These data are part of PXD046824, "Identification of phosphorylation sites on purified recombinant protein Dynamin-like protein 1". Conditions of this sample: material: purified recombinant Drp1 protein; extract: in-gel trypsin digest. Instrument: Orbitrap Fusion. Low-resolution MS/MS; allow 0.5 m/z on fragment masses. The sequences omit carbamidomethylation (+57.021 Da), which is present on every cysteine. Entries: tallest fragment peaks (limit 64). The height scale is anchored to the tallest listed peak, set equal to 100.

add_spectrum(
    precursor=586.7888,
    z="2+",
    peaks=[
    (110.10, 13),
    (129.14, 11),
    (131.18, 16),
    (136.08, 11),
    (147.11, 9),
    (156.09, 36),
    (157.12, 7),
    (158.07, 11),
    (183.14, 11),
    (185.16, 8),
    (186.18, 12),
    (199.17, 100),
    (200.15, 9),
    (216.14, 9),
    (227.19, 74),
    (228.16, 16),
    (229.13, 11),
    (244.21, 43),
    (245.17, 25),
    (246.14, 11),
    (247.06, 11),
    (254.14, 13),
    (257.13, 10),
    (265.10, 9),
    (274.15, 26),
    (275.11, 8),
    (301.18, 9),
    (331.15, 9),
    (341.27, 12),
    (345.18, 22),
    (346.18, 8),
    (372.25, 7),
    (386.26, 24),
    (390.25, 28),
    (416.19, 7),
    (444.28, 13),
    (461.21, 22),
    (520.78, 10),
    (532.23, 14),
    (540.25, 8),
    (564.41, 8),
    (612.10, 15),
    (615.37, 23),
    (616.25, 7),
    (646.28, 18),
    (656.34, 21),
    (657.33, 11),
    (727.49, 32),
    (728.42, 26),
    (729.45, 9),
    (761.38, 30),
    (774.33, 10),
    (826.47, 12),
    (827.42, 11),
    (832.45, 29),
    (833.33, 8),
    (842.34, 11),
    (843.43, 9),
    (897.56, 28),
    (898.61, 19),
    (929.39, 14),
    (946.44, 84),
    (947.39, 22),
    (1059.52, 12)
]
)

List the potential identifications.
ILEEARAY(ph)K (98%)

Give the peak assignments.
y1 147.11; y2 390.25; y3 461.21; y7 946.44; y8 1059.52; b2 227.19; y1-18 129.14; y2-18 372.25; y3-17 444.28; y7-17 929.39; a2 199.17; y7 iso1 947.39

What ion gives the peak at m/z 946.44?
m/z 946.44, ion y7, the last 7 residues (EEARAYK), charge 1+.

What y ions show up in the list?
y1, y2, y3, y7 and y8.

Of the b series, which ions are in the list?
b2.

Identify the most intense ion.
mz=199.17; ion=a2; description=the first 2 residues (IL), charge 1+, minus CO